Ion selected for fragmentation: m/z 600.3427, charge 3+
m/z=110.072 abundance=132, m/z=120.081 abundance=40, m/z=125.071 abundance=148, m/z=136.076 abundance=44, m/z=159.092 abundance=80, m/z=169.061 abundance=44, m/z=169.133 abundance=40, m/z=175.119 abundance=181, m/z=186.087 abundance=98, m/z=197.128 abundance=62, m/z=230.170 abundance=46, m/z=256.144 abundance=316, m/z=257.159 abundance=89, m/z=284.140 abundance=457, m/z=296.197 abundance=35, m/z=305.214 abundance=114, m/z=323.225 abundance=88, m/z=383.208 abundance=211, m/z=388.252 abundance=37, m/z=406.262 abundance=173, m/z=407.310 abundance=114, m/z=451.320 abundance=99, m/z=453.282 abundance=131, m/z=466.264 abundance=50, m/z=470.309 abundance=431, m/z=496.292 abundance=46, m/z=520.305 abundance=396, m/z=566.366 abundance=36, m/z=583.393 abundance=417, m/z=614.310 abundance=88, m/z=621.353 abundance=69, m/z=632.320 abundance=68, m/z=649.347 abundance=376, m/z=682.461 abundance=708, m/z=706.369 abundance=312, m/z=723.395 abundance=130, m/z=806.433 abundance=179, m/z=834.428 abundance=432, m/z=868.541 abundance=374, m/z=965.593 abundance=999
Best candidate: [+304.2071]-TNEGQPWVLPVVR
P(correct): 99%
Other candidates: n/a
Theoretical neutral mass: 1798.0062 Da | Mass error: +0.0 ppm | Bond coverage: 10 of 12 | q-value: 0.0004 | Protein match: Aspartate aminotransferase (GOT1, A0A9F2N4W2) | Position in protein: 45-57 | Measured neutral mass: 1798.006 Da | Order not fixed by the main ion series: P10-V12
Peak annotations: 175.119 (y1), 470.309 (y4), 583.393 (y5), 682.461 (y6), 868.541 (y7), 965.593 (y8), 406.262 (b1), 520.305 (b2), 649.347 (b3), 706.369 (b4), 834.428 (b5), 257.159 (y2-NH3), 453.282 (y4-NH3), 566.366 (y5-NH3), 632.320 (b3-NH3), 621.353 (a3), 806.433 (a5), 169.133 (int(PV-CO)), 186.087 (int(GQ)), 197.128 (int(PV)), 256.144 (int(PW-CO)), 284.140 (int(PW)), 296.197 (int(PVV)), 383.208 (int(PWV)), 496.292 (int(PWVL)), 159.092 (imm. W), 305.214 (tag ion)

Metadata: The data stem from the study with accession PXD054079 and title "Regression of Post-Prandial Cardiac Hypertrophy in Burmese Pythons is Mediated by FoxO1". Taxonomy: Python bivittatus. Conditions of this sample: material: heart ventricle tissue; mixed: pooled feeding timepoints (TMT multiplex). Digestion enzyme: trypsin. The experiment used Q Exactive HF-X as its mass spectrometer. Processing: isotope clusters collapsed and converted to charge 1; other peaks left as measured.